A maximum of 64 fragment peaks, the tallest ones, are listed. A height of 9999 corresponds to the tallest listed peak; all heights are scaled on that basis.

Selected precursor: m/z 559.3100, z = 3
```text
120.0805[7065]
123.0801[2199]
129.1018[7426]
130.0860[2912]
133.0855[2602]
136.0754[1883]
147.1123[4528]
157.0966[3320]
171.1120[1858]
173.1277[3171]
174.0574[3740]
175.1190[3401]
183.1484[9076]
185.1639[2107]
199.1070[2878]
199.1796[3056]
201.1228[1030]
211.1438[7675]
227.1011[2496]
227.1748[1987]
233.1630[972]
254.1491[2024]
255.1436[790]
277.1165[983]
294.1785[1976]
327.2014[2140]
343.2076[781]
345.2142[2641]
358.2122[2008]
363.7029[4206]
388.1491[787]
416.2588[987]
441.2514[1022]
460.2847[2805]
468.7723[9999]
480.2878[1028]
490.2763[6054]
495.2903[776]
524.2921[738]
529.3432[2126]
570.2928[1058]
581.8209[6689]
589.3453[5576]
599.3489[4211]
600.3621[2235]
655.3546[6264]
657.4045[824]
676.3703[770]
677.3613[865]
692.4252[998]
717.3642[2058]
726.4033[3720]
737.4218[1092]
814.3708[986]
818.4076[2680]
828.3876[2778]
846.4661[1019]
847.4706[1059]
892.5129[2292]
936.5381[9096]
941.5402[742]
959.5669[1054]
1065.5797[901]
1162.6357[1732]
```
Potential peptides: {"(carb)-LPLFPEPLHVFAPR": "90%"}
Monoisotopic mass: 1674.9246 Da | Backbone bonds with an ion: 11 of 13 | Source protein: DNA (cytosine-5)-methyltransferase 1 (DNMT1, P26358) | Location: 1324-1337 | Species: Homo sapiens | Order not fixed by the main ion series: P7-L8, A12-P13
Peaks accounted for: y8++ at 468.7723, y8 at 936.5381, int. PL-CO at 183.1484, int. PL at 211.1438, a1 at 129.1018, immonium F at 120.0805, y10++ at 581.8209, y11++ at 655.3546, y4 at 490.2763, y5 at 589.3453, y6++ at 363.7029, y6 at 726.4033, y1 at 175.1190, b1 at 157.0966, int. PE-CO at 199.1070, int. PE at 227.1011, b2 at 254.1491, int. PLF at 358.2122, y10 at 1162.6357, y9 at 1065.5797, y2-NH3 at 255.1436, y3 at 343.2076, y9-H2O++ at 524.2921

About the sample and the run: This one is from Homo sapiens. The protease used was trypsin. Fragmentation method: HCD.